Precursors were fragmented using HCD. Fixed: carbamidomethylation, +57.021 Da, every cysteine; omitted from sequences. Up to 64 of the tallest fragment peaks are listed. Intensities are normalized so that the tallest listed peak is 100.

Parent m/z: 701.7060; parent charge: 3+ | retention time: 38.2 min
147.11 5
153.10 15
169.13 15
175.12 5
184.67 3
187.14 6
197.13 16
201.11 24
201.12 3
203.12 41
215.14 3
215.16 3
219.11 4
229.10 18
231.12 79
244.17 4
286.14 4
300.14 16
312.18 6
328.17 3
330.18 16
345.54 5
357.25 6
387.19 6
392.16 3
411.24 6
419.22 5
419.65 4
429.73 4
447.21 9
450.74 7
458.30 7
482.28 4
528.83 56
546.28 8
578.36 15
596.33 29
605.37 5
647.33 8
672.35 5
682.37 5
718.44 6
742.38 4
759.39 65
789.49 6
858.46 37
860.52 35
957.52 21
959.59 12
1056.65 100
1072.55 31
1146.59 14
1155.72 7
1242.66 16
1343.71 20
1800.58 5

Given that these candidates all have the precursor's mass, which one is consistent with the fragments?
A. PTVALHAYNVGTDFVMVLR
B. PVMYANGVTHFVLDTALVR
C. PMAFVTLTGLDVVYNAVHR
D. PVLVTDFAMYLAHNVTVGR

PMAFVTLTGLDVVYNAVHR, choice C.

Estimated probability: 99%
Annotation: 175.12 y1 | 201.11 a2 | 201.12 internal-VT | 219.11 internal-AF | 229.10 b2 | 286.14 internal-GLD | 300.14 b3 | 312.18 y2 | 387.19 internal-TGLD | 411.24 y3 | 429.73 y7(2+) | 447.21 b4 | 482.28 y4 | 546.28 b5 | 596.33 y5 | 647.33 b6 | 672.35 y12(2+) | 742.38 y6-NH3 | 759.39 y6 | 858.46 y7 | 957.52 y8 | 1072.55 y9 | 1146.59 b11 | 1242.66 y11 | 1343.71 y12